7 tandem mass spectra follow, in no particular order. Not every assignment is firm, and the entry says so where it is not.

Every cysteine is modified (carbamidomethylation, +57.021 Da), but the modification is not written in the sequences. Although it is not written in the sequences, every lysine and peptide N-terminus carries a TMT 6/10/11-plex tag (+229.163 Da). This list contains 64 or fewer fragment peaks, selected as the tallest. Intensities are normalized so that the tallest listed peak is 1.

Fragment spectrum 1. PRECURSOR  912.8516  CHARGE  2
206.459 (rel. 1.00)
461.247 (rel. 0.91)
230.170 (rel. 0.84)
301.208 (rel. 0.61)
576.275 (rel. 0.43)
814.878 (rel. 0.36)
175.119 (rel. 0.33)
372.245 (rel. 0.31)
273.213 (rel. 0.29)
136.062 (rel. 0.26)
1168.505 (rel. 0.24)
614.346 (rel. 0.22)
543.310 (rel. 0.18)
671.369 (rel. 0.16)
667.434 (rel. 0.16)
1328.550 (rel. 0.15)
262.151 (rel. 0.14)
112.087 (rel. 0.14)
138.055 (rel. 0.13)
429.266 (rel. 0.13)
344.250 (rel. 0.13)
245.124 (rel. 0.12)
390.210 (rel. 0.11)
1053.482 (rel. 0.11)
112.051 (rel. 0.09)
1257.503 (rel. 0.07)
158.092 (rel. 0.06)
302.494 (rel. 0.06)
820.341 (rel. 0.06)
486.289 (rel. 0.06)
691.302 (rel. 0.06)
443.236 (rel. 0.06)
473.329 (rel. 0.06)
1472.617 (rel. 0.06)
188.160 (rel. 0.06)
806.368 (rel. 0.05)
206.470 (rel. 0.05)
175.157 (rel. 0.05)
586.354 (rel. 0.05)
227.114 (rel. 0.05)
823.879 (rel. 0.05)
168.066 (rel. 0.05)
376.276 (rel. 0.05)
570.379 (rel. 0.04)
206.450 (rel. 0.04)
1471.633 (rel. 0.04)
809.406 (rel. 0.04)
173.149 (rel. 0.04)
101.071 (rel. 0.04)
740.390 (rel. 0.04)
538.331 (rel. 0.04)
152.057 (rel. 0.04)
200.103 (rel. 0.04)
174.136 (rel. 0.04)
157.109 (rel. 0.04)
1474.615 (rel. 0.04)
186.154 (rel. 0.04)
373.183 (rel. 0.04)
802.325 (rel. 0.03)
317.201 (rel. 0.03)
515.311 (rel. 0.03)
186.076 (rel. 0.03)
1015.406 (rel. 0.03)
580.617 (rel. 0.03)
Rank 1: AAGGGAGS(ph)S(ph)EDDAQSR
Estimated confidence: secure, 99%
Could also be: n/a
What each peak is:
461.247: y4+
230.170: intact tag
301.208: b1+
576.275: y5+
175.119: y1+
372.245: b2+
273.213: a1+
614.346: b6+
543.310: b5+
671.369: b7+
262.151: y2+
112.087: R-NH3 immonium
429.266: b3+
344.250: a2+
245.124: y2-NH3+
390.210: y3+
158.092: y1-NH3+
820.341: y7+
486.289: b4+
691.302: y6+
443.236: y4-H2O+
586.354: a6+
101.071: Q immonium
740.390: b8-H3PO4+
200.103: int. AQ
157.109: y1-H2O+
373.183: y3-NH3+
515.311: a5+

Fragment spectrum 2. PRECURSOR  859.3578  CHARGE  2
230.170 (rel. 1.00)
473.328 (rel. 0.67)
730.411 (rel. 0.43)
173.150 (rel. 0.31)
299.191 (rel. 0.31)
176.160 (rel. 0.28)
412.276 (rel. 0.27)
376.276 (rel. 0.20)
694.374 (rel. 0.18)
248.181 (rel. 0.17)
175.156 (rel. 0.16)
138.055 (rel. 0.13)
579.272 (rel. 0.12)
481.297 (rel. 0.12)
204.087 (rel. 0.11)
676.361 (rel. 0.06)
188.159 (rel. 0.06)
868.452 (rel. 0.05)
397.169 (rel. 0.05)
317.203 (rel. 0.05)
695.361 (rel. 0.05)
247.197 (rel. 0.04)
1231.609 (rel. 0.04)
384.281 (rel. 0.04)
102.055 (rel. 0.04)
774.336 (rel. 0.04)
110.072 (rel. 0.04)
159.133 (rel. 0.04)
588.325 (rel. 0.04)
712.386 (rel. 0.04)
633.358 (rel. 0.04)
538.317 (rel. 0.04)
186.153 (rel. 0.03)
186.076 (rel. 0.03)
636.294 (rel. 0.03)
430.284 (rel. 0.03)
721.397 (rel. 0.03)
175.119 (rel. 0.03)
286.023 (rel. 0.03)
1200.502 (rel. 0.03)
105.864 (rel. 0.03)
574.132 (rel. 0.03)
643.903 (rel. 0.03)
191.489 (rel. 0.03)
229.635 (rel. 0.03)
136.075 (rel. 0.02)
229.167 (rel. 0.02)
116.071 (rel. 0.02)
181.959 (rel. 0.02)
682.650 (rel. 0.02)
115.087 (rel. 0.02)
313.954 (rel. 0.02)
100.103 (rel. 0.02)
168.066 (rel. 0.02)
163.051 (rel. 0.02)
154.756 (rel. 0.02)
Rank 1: S(ph)LS(ph)GSS(ph)PCPK
Estimated confidence: favoured, 80%
Could also be: S(ph)LS(ph)GS(ph)SPCPK (outside chance, 15%)
These differ only in where the modification sits.
What each peak is, taking the likeliest candidate:
230.170: intact tag
473.328: y2+
730.411: y4+
412.276: b2-H3PO4+
376.276: y1+
579.272: b3-H3PO4+
397.169: b1+
633.358: y3+
636.294: b4-H3PO4+

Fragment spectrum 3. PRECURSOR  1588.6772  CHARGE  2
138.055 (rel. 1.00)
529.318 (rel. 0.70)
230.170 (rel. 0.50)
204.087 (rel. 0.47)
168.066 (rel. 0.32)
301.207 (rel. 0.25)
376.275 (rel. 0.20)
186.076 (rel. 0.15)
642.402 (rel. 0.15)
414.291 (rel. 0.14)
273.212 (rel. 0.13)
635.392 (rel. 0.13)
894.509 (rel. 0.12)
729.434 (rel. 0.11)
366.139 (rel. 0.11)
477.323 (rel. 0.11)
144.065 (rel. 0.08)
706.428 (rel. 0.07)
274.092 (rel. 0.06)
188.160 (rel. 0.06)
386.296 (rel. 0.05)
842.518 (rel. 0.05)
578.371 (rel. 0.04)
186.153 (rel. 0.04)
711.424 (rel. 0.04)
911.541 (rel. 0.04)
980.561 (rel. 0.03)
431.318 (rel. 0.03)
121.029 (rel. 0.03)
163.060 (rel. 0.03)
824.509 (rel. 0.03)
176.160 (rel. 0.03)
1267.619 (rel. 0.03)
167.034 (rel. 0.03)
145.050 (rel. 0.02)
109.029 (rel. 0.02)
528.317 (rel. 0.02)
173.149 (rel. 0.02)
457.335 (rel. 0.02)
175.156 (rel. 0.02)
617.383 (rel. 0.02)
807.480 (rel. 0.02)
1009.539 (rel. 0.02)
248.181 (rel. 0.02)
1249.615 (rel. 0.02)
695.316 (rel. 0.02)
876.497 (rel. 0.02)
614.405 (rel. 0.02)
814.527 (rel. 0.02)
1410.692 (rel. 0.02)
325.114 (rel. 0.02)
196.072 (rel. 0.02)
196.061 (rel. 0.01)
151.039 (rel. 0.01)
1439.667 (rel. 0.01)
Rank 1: unknown

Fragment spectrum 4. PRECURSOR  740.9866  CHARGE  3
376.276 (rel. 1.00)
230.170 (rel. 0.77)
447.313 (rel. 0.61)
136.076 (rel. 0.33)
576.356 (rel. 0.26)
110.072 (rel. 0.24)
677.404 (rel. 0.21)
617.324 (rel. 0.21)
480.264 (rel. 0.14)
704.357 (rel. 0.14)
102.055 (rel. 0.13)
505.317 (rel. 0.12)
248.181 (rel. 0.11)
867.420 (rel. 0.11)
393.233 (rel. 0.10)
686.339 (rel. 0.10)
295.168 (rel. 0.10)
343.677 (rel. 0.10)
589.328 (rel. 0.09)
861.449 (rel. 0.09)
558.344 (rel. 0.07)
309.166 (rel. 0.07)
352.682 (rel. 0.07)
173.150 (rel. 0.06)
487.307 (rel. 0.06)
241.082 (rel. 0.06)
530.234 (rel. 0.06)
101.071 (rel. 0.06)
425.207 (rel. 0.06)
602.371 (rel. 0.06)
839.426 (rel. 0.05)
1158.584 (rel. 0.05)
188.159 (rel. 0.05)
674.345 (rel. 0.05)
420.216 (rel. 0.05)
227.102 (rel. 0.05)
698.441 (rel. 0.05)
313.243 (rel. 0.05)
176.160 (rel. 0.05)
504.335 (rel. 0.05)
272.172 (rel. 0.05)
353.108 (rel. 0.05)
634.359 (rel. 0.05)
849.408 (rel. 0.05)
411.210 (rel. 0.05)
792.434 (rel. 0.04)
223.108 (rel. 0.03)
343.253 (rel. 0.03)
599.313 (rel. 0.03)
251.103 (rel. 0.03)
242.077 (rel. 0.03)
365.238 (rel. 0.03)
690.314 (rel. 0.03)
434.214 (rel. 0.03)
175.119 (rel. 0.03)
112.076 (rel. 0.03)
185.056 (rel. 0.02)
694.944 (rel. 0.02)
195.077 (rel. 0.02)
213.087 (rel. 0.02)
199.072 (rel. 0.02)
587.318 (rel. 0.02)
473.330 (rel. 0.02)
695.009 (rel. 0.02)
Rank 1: YSHSYLS(ph)DS(ph)DTEAK
Estimated confidence: secure, 98%
Could also be: n/a
What each peak is:
376.276: y1+
230.170: intact tag
447.313: y2+
136.076: Y immonium
576.356: y3+
110.072: H immonium
677.404: y4+
617.324: b3+
480.264: b2+
704.357: b4+
102.055: E immonium
867.420: b5+
393.233: b1+
343.677: b4-H2O++
589.328: a3+
861.449: y6-H3PO4+
558.344: y3-H2O+
309.166: b3++
352.682: b4++
425.207: b5-H2O++
839.426: a5+
849.408: b5-H2O+
792.434: y5+
223.108: int. SY-CO
599.313: b3-H2O+
251.103: int. SY
365.238: a1+
434.214: b5++

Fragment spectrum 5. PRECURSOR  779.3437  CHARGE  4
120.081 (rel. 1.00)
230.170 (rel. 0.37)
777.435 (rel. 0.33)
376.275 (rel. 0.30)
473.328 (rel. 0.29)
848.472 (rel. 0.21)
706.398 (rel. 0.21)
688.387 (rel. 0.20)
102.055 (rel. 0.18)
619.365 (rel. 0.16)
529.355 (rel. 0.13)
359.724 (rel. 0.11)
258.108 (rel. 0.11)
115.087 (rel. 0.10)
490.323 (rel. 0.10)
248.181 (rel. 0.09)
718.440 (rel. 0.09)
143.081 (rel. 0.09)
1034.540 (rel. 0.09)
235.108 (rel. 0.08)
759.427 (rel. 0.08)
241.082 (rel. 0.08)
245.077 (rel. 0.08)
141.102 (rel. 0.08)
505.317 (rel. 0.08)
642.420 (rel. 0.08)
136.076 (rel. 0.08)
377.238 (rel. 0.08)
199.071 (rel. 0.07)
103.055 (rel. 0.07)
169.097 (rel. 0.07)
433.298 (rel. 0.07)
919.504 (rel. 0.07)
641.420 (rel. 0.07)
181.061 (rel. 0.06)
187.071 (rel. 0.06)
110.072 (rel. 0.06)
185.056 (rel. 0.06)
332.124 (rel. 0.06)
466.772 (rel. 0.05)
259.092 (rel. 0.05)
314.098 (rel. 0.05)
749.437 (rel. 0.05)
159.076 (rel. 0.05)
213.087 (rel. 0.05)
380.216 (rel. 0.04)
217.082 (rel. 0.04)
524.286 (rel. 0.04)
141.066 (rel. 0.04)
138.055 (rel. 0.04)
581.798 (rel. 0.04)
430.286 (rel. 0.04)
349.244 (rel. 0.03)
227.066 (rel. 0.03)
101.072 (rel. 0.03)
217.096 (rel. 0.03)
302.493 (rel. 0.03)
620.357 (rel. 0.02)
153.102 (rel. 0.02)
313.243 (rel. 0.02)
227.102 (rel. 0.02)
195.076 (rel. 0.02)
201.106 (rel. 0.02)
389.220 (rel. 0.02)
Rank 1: FLESAAADFS(ph)DEDEDDDVDGREK selected as M+1
Estimated confidence: secure, 99%
Could also be: n/a
What each peak is:
120.081: F immonium
230.170: intact tag
777.435: b5+
376.275: y1+
848.472: b6+
706.398: b4+
688.387: b4-H2O+
102.055: E immonium
619.365: b3+
359.724: y4++
258.108: int. AAD
115.087: int. AA-CO
490.323: b2+
718.440: y4+
143.081: int. AA
1034.540: b8+
759.427: b5-H2O+
245.077: int. DE
505.317: y2+
377.238: b1+
199.071: int. ES-H2O
919.504: b7+
187.071: int. AD
466.772: y6++
749.437: a5+
159.076: int. SA
217.082: int. ES
524.286: y7++
141.066: int. SA-H2O
581.798: y8++
349.244: a1+
227.066: int. DE-H2O

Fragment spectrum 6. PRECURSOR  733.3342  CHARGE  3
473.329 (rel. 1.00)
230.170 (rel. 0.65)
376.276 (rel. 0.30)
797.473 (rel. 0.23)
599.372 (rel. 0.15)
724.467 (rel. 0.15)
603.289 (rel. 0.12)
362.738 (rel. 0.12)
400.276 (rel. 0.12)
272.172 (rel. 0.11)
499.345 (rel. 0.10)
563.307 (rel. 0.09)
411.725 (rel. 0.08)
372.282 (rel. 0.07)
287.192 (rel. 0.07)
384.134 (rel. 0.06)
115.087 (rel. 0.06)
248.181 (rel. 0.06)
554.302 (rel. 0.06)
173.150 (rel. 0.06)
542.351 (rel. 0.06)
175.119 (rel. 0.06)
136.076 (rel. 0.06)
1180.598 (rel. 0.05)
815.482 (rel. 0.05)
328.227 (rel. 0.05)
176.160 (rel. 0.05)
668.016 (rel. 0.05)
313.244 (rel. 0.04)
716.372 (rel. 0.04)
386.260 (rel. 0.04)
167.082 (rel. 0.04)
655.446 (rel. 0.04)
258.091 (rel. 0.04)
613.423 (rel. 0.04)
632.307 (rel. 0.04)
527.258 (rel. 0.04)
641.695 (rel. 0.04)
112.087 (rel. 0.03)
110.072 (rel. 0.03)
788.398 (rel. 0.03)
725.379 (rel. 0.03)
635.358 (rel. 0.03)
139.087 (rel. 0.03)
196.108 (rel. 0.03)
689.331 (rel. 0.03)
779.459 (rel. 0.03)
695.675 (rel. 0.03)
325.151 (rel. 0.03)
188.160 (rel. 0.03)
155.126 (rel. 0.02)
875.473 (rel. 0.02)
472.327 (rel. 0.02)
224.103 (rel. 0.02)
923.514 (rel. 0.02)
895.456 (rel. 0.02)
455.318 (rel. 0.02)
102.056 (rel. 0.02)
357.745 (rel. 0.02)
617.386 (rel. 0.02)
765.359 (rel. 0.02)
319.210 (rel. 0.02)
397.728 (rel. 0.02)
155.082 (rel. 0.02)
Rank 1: GIVRS(ph)PCGS(ph)PTGS(ph)PK
Estimated confidence: probable, 95%
Could also be: n/a
What each peak is:
473.329: y2+
230.170: intact tag
376.276: y1+
797.473: y6-H3PO4+
599.372: y4-H3PO4+
724.467: b5-H3PO4+
603.289: b9-H3PO4++
362.738: b5-H3PO4++
400.276: b2+
499.345: b3+
411.725: b5++
372.282: a2+
287.192: b1+
542.351: y3-H3PO4+
328.227: b4++
655.446: b4+
258.091: int. PC
112.087: R-NH3 immonium
895.456: y6+
455.318: y2-H2O+

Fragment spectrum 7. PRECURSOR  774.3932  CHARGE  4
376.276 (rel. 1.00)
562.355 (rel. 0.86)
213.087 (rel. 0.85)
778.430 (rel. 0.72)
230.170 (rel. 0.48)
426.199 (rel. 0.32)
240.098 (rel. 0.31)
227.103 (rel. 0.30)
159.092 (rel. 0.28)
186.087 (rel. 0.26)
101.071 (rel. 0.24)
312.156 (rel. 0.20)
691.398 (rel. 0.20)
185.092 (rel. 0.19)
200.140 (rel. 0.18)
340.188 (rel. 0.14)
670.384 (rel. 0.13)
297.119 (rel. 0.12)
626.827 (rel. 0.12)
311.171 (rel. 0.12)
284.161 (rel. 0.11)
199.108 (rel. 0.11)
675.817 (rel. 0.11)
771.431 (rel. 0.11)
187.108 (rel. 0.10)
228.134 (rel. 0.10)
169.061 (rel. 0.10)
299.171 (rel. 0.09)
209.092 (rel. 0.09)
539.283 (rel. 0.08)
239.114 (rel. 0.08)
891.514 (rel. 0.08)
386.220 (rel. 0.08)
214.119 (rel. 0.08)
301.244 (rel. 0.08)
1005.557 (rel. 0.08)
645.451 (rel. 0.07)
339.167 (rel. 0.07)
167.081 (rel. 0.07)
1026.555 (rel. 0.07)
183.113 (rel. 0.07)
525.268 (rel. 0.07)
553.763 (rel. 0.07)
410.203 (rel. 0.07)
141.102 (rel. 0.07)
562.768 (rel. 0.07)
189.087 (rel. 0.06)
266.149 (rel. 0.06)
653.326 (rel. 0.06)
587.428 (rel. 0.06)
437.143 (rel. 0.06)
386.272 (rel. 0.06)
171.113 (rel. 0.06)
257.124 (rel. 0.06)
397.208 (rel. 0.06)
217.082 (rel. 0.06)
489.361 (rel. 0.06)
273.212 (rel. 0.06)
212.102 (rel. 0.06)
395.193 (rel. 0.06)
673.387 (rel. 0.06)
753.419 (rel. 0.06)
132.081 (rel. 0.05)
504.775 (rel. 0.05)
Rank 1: no confident match

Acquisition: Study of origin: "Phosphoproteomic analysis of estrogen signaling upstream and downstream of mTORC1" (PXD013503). This sample is of Homo sapiens origin. These spectra were measured on Q Exactive.